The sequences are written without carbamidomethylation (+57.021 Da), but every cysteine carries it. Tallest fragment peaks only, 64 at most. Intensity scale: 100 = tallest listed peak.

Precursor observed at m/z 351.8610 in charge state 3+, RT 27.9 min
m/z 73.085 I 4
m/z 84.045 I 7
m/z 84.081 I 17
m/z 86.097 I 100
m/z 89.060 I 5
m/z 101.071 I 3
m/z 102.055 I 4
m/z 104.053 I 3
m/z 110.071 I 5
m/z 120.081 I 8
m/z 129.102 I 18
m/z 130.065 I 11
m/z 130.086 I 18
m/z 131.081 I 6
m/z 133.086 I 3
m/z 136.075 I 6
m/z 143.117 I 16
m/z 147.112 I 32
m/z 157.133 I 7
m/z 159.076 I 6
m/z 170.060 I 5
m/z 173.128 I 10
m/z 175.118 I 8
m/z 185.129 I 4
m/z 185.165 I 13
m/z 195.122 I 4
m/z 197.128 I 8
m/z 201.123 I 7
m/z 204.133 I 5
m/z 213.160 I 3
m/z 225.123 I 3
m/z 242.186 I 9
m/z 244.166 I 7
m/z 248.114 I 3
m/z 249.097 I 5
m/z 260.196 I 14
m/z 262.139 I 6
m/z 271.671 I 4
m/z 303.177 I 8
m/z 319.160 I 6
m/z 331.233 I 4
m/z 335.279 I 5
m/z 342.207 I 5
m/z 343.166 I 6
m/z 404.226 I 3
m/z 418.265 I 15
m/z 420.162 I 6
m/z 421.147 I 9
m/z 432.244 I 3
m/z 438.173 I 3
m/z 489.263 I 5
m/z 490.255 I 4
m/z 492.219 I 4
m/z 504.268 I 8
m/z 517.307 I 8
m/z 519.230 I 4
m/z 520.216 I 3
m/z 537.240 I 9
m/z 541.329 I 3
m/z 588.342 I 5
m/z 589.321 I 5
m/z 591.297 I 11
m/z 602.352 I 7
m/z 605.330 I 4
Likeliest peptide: QHGDVVSAIK (0.99)
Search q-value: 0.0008; Protein: Na(+)/H(+) exchange regulatory cofactor NHE-RF1 (Nherf1, P70441); Protein positions: 206-215; Precursor neutral mass: 1052.561 Da; Order not shown by the fragments: Q1-D4
Matched peaks:
84.045	immonium Q-NH3
84.081	immonium K-NH3
86.097	immonium L/I
101.071	a1
110.071	immonium H
129.102	y1-H2O
130.086	y1-NH3
131.081	internal SA-CO
147.112	y1
157.133	internal AI-CO
159.076	internal SA
185.129	internal AI
201.123	y4-NH3 2+
242.186	y2-H2O
248.114	b2-H2O
249.097	b2-NH3
260.196	y2
331.233	y3
418.265	y4
420.162	b4-H2O
421.147	b4-NH3
438.173	b4
519.230	b5-H2O
520.216	b5-NH3
537.240	b5

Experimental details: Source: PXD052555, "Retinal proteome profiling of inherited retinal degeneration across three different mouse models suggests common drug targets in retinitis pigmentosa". Sample source (organism): Mus musculus. Sample details: material: retina; genotype: Pde6b rd10 homozygous; health: retinitis pigmentosa model; time: postnatal day 38; setting: dark rearing to postnatal day 28, then cyclic light rearing for 9 days; sex: female. Digestion: trypsin. Which instrument and fragmentation? Q Exactive and HCD.